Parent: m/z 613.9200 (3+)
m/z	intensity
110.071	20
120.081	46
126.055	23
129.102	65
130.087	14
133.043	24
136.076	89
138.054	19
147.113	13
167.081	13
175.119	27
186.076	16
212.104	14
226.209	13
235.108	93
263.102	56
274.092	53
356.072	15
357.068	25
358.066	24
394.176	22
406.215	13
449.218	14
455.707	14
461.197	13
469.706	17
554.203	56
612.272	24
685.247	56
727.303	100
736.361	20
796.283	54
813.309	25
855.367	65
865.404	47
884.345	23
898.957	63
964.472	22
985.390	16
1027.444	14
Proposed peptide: REYYDQTAQMC[+57.0215]C[+57.0215]SK [very high]
Elemental formula: C74H114N22O27S3 | Precursor mass error: -0.2 ppm | Matched intensity: 52% | Protein match: Tumor necrosis factor receptor superfamily member 1B (TNFRSF1B, P20333) | Residues: 43-56 | Taxon: Homo sapiens | Neutral mass: 1838.738 Da | Order not fixed by the main ion series: R1-Y3, C12-S13
Interpreted peaks:
147.113,y1
394.176,y3
554.203,y4
685.247,y5
813.309,y6
884.345,y7
985.390,y8
449.218,b3
612.272,b4
727.303,b5
855.367,b6
1027.444,b8
129.102,y1-H2O
130.087,y1-NH3
796.283,y6-NH3
469.706,b7-H2O^2
133.043,imm. C(cam)
136.076,imm. Y
Likely co-fragmented peptide: DFVESKDVC[+57.0215]K (2+, m/z 613.79): b2 263.102, y3 406.215, y6 736.361, y7 865.404, y8 964.472

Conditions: Organism(s): Homo sapiens. Sample conditions: material: urine; clinical group: healthy; extract: protein fraction (ultrafiltration retentate, digested); fraction: fraction 6; method: LC-MS/MS, Q Exactive. The technique used to fragment the peptides was HCD.